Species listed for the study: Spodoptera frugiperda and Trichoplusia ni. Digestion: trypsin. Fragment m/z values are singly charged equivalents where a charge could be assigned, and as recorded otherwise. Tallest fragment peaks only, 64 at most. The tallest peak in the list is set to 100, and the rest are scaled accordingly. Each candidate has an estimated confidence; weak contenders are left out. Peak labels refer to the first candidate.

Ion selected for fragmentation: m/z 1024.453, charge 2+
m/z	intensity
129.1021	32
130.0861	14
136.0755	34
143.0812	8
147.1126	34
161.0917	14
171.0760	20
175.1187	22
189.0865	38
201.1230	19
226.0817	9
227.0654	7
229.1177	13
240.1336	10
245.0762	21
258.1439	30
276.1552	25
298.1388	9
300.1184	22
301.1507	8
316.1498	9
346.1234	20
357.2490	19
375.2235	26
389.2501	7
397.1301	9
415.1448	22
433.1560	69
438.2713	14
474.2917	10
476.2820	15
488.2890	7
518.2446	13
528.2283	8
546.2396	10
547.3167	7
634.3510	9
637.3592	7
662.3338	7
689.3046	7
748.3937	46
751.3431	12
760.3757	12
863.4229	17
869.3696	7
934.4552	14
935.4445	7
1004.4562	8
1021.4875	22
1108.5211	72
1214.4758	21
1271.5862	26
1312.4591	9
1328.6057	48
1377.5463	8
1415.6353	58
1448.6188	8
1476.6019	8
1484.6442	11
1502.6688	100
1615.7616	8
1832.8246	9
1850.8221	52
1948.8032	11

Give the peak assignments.
y15 (1502.6688), y11 (1108.5211), b4 (433.1560), y14 (1415.6353), y13 (1328.6057), y7 (748.3937), b2 (189.0865), Y immonium (136.0755), y12 (1271.5862), y1 (175.1187), b3-H2O (300.1184), y10 (1021.4875), b4-H2O (415.1448), int(ED) (245.0762), b2-H2O (171.0760), int(TED) (346.1234), int(IS) (201.1230), y8 (863.4229), y4 (476.2820), y9 (934.4552), a2 (161.0917), int(DI) (229.1177), a5 (518.2446), b5 (546.2396), int(DIS-H2O) (298.1388), y6 (634.3510), int(DIS) (316.1498), y10-NH3 (1004.4562), y16 (1615.7616), b5-H2O (528.2283), int(ED-H2O) (227.0654), y5 (547.3167), y3 (389.2501)

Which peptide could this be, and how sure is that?
1. STEDISSGYSSADNSASLTR - 0.99

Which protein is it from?
SFRICE_014572 (SFRICE_014572, A0A2H1V8Z8, Spodoptera frugiperda), residues 466 to 485 (other genes whose proteins hold it: 1).

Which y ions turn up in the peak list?
y1, y3, y4, y5, y6, y7, y8, y9, y10, y11, y12, y13, y14, y15 and y16.

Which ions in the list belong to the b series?
b2, b4 and b5.